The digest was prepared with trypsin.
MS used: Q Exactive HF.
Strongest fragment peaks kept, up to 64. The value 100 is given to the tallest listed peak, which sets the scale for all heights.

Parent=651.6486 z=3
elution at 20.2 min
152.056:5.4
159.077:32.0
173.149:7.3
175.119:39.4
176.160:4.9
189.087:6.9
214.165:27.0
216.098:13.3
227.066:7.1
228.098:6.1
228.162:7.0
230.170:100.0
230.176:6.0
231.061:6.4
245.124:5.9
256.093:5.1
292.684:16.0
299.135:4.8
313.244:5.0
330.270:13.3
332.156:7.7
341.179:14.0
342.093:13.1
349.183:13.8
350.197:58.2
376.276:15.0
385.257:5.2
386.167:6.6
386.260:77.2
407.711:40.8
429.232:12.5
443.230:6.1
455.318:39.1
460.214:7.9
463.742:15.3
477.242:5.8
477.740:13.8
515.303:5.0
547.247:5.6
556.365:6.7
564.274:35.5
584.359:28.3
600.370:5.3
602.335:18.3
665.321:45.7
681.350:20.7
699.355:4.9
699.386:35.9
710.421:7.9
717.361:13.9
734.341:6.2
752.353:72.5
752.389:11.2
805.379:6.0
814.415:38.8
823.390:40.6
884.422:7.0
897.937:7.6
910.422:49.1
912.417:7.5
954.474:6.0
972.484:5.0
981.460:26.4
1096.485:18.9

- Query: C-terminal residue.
  Arginine, i.e. R.

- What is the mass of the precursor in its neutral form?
  Computed: 1951.924 Da. Method: (m/z − 1.00728) × 3.

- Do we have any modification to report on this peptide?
  Yes - a TMT 6/10/11-plex tag on K4.

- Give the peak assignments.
  159.077 is b2; 175.119 is y1; 230.170 is tag ion; 245.124 is y2-NH3; 332.156 is y3-NH3; 349.183 is y3; 429.232 is b6++; 460.214 is y4-NH3; 477.242 is y4; 477.740 is b7-H2O++; 547.247 is y5-NH3; 564.274 is y5; 584.359 is int PK[TMT6plex]E; 602.335 is int K[TMT6plex]ED; 665.321 is y6; 699.386 is int PK[TMT6plex]ED; 717.361 is int K[TMT6plex]EDD; 734.341 is y7-H2O; 752.353 is y7; 805.379 is y8-H2O; 814.415 is int PK[TMT6plex]EDD; 823.390 is y8; 897.937 is y15++; 910.422 is y9; 954.474 is b7-H2O; 972.484 is b7; 981.460 is y10; 1096.485 is y11

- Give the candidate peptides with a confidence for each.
  SAPK[TMT6plex]EDDASASTSQSSR
Confidence: near certain, 99%
Lower-ranked matches: nothing close

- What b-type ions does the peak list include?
  b2, b6 and b7.